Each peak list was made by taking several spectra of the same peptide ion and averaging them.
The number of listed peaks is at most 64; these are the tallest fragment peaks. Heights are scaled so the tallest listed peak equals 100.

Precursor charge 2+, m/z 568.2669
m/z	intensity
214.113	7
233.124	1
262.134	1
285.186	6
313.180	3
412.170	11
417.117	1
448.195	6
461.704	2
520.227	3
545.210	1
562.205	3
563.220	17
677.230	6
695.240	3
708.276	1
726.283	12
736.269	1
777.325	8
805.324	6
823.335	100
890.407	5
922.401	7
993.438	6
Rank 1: AAAVPYN[Deamidated]GEDK [confident]
Share of listed intensity explained: 90%; Stretches of unproven order: G8-E9, D10-K11
Peak labels:
214.11	b3
262.13	y2
285.19	a4
313.18	b4
412.17	y7(2+)
417.12	internal N[Deamidated]GED
448.20	y4
461.70	y8(2+)
545.21	y5-18
562.21	internal PYN[Deamidated]GE
563.22	y5
677.23	internal PYN[Deamidated]GED
708.28	y6-18
726.28	y6
805.32	y7-18
823.34	y7
922.40	y8
993.44	y9

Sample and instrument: The sample material stems from Zea mays. The fragments were produced by CID.